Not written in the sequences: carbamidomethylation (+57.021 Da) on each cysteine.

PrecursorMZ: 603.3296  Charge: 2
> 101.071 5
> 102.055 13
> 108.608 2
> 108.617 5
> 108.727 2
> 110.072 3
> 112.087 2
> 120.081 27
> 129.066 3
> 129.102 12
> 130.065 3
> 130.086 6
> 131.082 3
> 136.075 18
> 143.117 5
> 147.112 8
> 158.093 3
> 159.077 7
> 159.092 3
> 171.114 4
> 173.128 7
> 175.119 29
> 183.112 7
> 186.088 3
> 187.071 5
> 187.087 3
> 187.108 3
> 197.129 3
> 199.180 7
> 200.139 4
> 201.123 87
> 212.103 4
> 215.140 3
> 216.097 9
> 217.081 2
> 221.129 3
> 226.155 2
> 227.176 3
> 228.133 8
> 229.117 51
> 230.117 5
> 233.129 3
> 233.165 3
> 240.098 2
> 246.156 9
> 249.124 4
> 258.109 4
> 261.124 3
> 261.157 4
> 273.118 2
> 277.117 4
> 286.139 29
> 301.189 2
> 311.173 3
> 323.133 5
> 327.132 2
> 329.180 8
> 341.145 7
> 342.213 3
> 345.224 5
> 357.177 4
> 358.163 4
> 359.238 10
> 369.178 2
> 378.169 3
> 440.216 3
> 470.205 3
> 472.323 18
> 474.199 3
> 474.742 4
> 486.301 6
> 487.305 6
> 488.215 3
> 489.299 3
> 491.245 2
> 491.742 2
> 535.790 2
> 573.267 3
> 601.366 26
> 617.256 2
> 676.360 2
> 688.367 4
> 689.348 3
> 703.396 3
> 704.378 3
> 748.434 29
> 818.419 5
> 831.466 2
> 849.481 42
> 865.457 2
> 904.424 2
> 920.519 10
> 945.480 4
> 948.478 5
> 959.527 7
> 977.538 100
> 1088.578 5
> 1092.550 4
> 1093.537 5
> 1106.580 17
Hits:
1) VEGATFEILAR - 0.99
Molecular formula: C54H88N14O17
Theoretical neutral mass: 1204.6452 Da
Mass error: -0.4 ppm
Intensity explained: 69%
Backbone bonds with an ion: 10 of 10
Fragment matches:
  101.071 internal GA-CO
  102.055 immonium E
  112.087 immonium R-NH3
  120.081 immonium F
  129.066 internal GA
  158.093 y1-NH3
  159.077 internal EG-CO
  175.119 y1
  187.071 internal EG
  199.180 internal IL-CO
  201.123 a2
  221.129 internal TF-CO
  227.176 internal IL
  229.117 b2
  240.098 internal EGA-H2O
  246.156 y2
  249.124 internal TF
  258.109 internal EGA
  277.117 internal FE
  286.139 b3
  301.189 y5++
  329.180 a4
  342.213 y3-NH3
  357.177 b4
  359.238 y3
  440.216 b5-H2O
  472.323 y4
  491.245 internal TFEI
  601.366 y5
  748.434 y6
  831.466 y7-H2O
  849.481 y7
  920.519 y8
  959.527 y9-H2O
  977.538 y9
  1088.578 y10-H2O
  1106.580 y10

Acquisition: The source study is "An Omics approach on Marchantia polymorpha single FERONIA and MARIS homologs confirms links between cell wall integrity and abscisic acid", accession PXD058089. The sample analysed here came from Marchantia polymorpha. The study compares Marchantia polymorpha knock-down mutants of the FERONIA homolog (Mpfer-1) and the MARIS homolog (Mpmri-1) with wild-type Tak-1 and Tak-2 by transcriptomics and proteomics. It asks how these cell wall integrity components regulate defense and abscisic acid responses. Sample conditions: run type: fraction series; material: thallus with rhizoids; pooled conditions: Tak-1, Tak-2, Mpfer-1, Mpmri-1; extract: strong cation exchange fractionation; fraction: SCX fraction 7. Digestion was done with trypsin. Instrument = Q Exactive Plus; fragmentation = HCD.